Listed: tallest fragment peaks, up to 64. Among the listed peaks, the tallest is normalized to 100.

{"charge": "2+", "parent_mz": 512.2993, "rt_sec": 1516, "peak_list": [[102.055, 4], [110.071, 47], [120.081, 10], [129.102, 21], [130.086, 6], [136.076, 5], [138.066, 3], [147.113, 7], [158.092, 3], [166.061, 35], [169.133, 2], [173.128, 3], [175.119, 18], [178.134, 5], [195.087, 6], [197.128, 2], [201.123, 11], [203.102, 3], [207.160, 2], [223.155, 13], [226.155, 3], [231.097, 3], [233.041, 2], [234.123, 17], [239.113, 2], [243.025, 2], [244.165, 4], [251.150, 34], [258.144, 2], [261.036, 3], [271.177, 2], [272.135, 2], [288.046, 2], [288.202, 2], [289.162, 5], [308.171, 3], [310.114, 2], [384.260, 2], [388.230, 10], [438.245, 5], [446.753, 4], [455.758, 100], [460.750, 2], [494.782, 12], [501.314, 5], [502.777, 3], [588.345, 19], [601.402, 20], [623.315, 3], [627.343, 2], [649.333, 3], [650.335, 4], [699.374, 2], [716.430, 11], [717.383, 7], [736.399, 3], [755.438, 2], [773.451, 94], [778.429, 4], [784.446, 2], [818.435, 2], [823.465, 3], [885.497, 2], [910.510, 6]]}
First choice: IHGDSLLLR
Est. probability: 99%
Modifications: none
Calculated monoisotopic mass: 1022.5873 Da
Intensity explained: 62%
Bonds covered: 7 of 8
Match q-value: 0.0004
Neutral mass: 1022.584 Da
Residues the ladder does not order: S5-L6
Marked peaks: 110.071 immonium H | 158.092 y1-NH3 | 173.128 internal SL-CO | 175.119 y1 | 195.087 internal HG | 201.123 internal SL | 223.155 a2 | 251.150 b2 | 271.177 y2-NH3 | 288.202 y2 | 308.171 b3 | 310.114 internal HGD | 384.260 y3-NH3 | 446.753 y8-H2O^2 | 455.758 y8^2 | 601.402 y5 | 623.315 b6 | 716.430 y6 | 736.399 b7 | 755.438 y7-H2O | 773.451 y7 | 910.510 y8

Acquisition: The digesting enzyme was trypsin. Instrument = Q Exactive HF-X.